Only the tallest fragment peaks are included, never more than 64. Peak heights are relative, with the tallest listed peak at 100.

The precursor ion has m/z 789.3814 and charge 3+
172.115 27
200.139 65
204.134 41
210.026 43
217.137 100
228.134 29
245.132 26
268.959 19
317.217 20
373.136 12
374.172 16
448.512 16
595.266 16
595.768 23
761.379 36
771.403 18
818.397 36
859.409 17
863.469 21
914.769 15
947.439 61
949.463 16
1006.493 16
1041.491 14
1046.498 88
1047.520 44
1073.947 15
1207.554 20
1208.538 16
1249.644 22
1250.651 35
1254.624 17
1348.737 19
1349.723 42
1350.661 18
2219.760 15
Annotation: 217.137 = a2, 1046.498 = y9, 947.439 = y8, 204.134 = y2, 818.397 = y7, 245.132 = b2, 595.768 = b10-NH3++, 317.217 = y3, 1207.554 = b10, 859.409 = b7, 595.266 = b10-H2O++, 374.172 = b3, 373.136 = int(EEN)
Ranking:
#1 MIEQNKDFNSIVEENEEIGK, very likely, 90%
Modifications: none
Theoretical neutral mass: 2365.1108 Da
Matched intensity: 45%
Bond coverage: 9 of 19
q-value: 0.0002
Residues whose order the peaks leave open: M1-I2, Q4-D7, F8-S10, E14-E17, G19-K20

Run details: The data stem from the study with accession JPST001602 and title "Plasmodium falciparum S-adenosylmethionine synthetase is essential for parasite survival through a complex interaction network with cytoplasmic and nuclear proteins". Conditions of this sample: organism: Plasmodium falciparum; strain: NF54; extract: streptavidin pull-down of biotinylated proteins; method: nanoLC-MS/MS Orbitrap Exploris 480 DDA positive mode. The peptides result from digestion with trypsin. Fragment ions were generated by HCD.